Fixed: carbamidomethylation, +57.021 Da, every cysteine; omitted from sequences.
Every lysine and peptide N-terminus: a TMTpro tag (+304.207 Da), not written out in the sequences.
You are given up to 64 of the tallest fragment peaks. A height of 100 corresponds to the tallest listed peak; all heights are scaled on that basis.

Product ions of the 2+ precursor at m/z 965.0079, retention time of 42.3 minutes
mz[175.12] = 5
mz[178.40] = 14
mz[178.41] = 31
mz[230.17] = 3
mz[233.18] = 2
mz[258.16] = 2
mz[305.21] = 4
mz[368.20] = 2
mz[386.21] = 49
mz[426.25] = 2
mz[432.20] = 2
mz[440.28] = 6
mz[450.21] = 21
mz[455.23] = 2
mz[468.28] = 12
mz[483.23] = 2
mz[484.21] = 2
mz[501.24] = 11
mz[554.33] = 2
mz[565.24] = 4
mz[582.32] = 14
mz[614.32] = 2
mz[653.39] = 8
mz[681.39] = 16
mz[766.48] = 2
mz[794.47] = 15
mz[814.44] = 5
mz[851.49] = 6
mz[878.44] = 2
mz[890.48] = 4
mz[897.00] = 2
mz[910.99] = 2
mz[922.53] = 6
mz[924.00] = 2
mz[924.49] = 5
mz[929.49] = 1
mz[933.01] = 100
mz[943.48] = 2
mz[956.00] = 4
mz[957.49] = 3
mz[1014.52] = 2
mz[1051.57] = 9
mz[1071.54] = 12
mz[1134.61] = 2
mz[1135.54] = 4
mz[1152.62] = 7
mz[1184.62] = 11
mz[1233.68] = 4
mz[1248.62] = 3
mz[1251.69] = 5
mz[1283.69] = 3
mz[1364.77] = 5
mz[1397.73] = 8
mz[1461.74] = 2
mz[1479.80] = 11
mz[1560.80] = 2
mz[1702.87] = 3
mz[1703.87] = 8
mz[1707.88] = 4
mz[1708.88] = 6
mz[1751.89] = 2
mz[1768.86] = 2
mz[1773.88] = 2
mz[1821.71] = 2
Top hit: YNVLGAETVLN[Deamidated]QM[Oxidation]R
Probability: 99%
Chemical formula: C77[13C]7H138N20[15N]2O27S; Precursor error: +0.7 ppm; Explained intensity: 78%; Backbone bonds with an ion: 12 of 13; Organism: Homo sapiens; Neutral mass: 1928.001 Da; Order taken from the database: Q12-M13
Identified fragments: 175.12 -> y1; 258.16 -> y2-CH4SO; 305.21 -> cleaved tag; 386.21 -> y3-CH4SO; 432.20 -> y3-H2O; 440.28 -> a1; 450.21 -> y3; 468.28 -> b1; 501.24 -> y4-CH4SO; 554.33 -> a2; 565.24 -> y4; 582.32 -> b2; 614.32 -> y5-CH4SO; 653.39 -> a3; 681.39 -> b3; 766.48 -> a4; 794.47 -> b4; 814.44 -> y7-CH4SO; 851.49 -> b5; 878.44 -> y7; 922.53 -> b6; 933.01 -> precursor-CH4SO++; 943.48 -> y8-CH4SO; 956.00 -> precursor-H2O++; 1014.52 -> y9-CH4SO; 1051.57 -> b7; 1071.54 -> y10-CH4SO; 1134.61 -> b8-H2O; 1135.54 -> y10; 1152.62 -> b8; 1184.62 -> y11-CH4SO; 1233.68 -> b9-H2O; 1248.62 -> y11; 1251.69 -> b9; 1283.69 -> y12-CH4SO; 1364.77 -> b10; 1397.73 -> y13-CH4SO; 1461.74 -> y13; 1479.80 -> b11

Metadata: Sample: Homo sapiens. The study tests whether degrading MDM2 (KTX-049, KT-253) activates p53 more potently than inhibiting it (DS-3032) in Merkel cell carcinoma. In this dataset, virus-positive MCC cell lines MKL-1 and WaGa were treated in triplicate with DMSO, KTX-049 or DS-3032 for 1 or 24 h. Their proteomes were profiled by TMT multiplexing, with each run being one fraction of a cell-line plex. Enzyme used for proteolysis: trypsin. Acquired on Orbitrap Fusion Lumos with HCD.